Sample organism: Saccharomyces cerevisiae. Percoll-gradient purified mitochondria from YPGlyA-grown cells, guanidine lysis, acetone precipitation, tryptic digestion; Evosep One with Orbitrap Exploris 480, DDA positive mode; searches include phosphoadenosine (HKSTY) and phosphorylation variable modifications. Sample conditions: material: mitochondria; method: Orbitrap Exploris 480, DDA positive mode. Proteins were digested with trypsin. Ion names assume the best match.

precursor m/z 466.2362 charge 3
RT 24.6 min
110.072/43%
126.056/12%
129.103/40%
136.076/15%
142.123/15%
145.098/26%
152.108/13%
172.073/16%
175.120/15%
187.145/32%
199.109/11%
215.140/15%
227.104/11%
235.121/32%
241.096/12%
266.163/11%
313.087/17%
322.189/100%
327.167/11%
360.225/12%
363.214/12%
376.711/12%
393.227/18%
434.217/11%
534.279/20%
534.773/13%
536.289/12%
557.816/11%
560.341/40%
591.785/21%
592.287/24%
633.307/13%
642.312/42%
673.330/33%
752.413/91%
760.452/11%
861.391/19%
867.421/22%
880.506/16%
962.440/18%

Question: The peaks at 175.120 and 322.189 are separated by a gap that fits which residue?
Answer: Taking the difference yields 147.069, in agreement with phenylalanine (F), residue mass 147.068.

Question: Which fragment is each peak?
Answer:
175.12	y1
322.19	y2
536.29	y4
673.33	y5
867.42	y7
434.22	y7(2+)
534.28	y9(2+)
591.79	y10(2+)
642.31	y11(2+)
215.14	b2
633.31	y11-H2O(2+)
187.15	a2
110.07	imm H
592.29	y10(2+) M+1

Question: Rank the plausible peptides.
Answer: LTDSLGHHVDFR - 0.99

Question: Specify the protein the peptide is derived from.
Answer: Heat shock protein 78, mitochondrial (HSP78, P33416), residues 635 to 646.